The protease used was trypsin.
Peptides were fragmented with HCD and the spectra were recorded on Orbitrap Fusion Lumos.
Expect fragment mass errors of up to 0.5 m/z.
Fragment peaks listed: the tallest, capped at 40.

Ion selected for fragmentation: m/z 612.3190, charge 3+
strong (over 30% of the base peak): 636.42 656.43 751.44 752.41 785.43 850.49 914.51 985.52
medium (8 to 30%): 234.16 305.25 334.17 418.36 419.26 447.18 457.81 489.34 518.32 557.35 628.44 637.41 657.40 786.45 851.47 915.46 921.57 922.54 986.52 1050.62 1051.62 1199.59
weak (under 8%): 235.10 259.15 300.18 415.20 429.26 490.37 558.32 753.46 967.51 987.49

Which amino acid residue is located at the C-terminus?
That is lysine (K).

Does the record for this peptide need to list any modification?
No modification to report.

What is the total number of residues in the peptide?
Residues: 17.

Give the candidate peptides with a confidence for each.
KIDAEVEEAVDFALASK
Chance of being right: 99%

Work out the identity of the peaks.
234.16 y_2
305.25 y_3
418.36 y_4
489.34 y_5
636.42 y_6
751.44 y_7
850.49 y_8
921.57 y_9
1050.62 y_10
557.35 b_5
656.43 b_6
785.43 b_7
914.51 b_8
457.81 b_8 2+
985.52 b_9
1199.59 b_11
967.51 b_9-H2O
628.44 a_6
490.37 y_5 13C
558.32 b_5 13C
637.41 y_6 13C
657.40 b_6 13C
752.41 y_7 13C
786.45 b_7 13C
851.47 y_8 13C
915.46 b_8 13C
922.54 y_9 13C
986.52 b_9 13C
1051.62 y_10 13C

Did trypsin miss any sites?
The sequence shows 1: after K1.